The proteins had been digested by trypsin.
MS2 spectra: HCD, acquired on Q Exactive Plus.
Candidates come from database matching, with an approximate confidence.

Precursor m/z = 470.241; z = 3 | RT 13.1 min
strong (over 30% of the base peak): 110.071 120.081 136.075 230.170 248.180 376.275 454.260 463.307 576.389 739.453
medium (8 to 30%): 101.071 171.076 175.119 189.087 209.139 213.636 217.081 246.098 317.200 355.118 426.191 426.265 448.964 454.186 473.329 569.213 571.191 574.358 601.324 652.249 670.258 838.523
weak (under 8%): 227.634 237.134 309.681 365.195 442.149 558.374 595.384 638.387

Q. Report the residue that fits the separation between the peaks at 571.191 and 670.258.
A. Between the peaks lies a gap of 99.067, matching valine (V), for which the residue mass is 99.068.

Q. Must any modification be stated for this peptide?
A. Yes, it carries carbamidomethylation on C4 and a TMT 6/10/11-plex tag on K10.

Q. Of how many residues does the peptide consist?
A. Residues: 10.

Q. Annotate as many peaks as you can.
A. 376.275 (y1+), 463.307 (y2+), 576.389 (y3+), 739.453 (y4+), 838.523 (y5+), 217.081 (b2+), 571.191 (b5+), 670.258 (b6+), 652.249 (b6-H2O+), 189.087 (a2+), 209.139 (internal HV-CO), 237.134 (internal HV), 355.118 (internal GC(cam)H), 454.186 (internal GC(cam)HV), 110.071 (Imm-H), 136.075 (Imm-Y), 230.170 (whole tag)

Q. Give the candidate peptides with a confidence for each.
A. TDGC(cam)HVYLSK(tmt)
Conf.: confident
Alternatives: -

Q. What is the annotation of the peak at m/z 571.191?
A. The peak at m/z 571.191 is b5+: the first 5 residues (TDGCH), charge 1+.

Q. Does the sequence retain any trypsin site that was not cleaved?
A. No missed sites.

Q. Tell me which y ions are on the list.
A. y1, y2, y3, y4 and y5.